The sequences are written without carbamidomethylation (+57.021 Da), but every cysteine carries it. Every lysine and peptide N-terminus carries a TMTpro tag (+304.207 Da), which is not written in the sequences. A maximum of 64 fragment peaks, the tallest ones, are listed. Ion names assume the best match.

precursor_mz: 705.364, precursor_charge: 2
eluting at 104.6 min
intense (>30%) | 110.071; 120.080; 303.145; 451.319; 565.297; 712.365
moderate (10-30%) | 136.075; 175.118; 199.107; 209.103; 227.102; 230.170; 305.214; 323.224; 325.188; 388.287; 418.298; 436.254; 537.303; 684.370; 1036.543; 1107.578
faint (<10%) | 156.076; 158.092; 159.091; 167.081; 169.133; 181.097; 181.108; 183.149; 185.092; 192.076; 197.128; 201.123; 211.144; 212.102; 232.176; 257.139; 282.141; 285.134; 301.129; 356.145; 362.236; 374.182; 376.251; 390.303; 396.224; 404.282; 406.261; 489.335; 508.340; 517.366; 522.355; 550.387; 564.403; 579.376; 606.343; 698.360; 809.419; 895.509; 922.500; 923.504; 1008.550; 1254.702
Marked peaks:
303.145  y2
374.182  y3
698.360  y6
436.254  b1
565.297  b2
712.365  b3
809.419  b4
922.500  b5
1036.543  b6
1107.578  b7
285.134  y2-H2O
537.303  a2
684.370  a3
1008.550  a6
181.108  int AH-CO
183.149  int PL-CO
209.103  int AH
211.144  int PL
325.188  int PLN
396.224  int PLNA
110.071  imm. H
120.080  imm. F
305.214  whole tag
Matches: {"MEFPLNAHF": "99%"}
PTMs: only the fixed ones; Elemental formula: C60[13C]7H97N13[15N]2O16S; Explained intensity: 61%; Bond coverage: 7 of 8; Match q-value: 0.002; From protein: Collagen alpha-3(VI) chain (Col6a3, E9PWQ3); Species: Mus musculus; Measured neutral mass: 1408.713 Da; Specificity: one end was not made by the enzyme; Order not shown by the fragments: H8-F9

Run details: Source organism: Mus musculus. Sample conditions: material: chondrocytes; extract: total protein (unenriched); fraction: 09. The sample was digested using trypsin. For these measurements the instrument was Orbitrap Fusion Lumos.